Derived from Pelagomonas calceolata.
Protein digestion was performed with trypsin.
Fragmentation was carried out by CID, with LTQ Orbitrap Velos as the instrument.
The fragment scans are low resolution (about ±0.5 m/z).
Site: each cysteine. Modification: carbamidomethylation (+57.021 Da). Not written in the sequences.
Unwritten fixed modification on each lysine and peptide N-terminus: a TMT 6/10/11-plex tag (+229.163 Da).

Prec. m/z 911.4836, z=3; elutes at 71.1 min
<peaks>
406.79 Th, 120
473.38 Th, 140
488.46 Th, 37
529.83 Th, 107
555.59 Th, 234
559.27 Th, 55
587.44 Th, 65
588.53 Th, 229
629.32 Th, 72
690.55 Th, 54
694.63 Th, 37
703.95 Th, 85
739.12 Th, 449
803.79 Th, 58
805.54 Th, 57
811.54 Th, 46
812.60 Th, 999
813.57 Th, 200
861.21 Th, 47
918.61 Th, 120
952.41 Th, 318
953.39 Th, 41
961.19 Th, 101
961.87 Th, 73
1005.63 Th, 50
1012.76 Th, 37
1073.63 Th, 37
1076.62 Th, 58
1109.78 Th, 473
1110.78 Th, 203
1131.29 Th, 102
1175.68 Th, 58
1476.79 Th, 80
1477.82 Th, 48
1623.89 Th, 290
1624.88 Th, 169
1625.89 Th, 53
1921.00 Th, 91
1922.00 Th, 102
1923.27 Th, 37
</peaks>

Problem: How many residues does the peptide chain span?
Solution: Number of residues: 23.

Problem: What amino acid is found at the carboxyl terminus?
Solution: Lysine (K)

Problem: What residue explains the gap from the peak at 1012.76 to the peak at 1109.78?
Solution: A gap of 97.02 fits proline (P), residue mass 97.05.

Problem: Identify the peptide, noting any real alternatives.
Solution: GFNAADLSAVDDAFPSLPGANPK
How sure: 99%
Alternatives: nothing close

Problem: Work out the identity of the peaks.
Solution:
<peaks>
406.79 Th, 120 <y6++>
473.38 Th, 140 <y2>
488.46 Th, 37 <unknown>
529.83 Th, 107 <unknown>
555.59 Th, 234 <y9++>
559.27 Th, 55 <unknown>
587.44 Th, 65 <y3>
588.53 Th, 229 <b10++>
629.32 Th, 72 <unknown>
690.55 Th, 54 <b5>
694.63 Th, 37 <b12-H2O++>
703.95 Th, 85 <unknown>
739.12 Th, 449 <b13++>
803.79 Th, 58 <unknown>
805.54 Th, 57 <b6>
811.54 Th, 46 <unknown>
812.60 Th, 999 <y6 or b14++>
813.57 Th, 200 <unknown>
861.21 Th, 47 <b15++>
918.61 Th, 120 <b7>
952.41 Th, 318 <b17-H2O++>
953.39 Th, 41 <unknown>
961.19 Th, 101 <b17++>
961.87 Th, 73 <unknown>
1005.63 Th, 50 <b8>
1012.76 Th, 37 <y8>
1073.63 Th, 37 <b20++>
1076.62 Th, 58 <b9>
1109.78 Th, 473 <y9>
1110.78 Th, 203 <y9 isotope>
1131.29 Th, 102 <unknown>
1175.68 Th, 58 <b10>
1476.79 Th, 80 <b13>
1477.82 Th, 48 <b13 isotope>
1623.89 Th, 290 <b14>
1624.88 Th, 169 <b14 isotope>
1625.89 Th, 53 <unknown>
1921.00 Th, 91 <b17>
1922.00 Th, 102 <b17 isotope>
1923.27 Th, 37 <unknown>
</peaks>

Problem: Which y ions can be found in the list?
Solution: y2, y3, y6, y8 and y9.

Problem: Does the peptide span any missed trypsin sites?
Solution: Count: 0.

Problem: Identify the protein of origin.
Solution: Uncharacterized protein (PCAL00307_LOCUS15769, A0A7S4EAK5), residues 498 to 520; the same sequence is also encoded elsewhere (other genes: 3).

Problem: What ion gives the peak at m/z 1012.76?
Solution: At m/z 1012.76: y8, corresponding to the last 8 residues (SLPGANPK), charge 1+.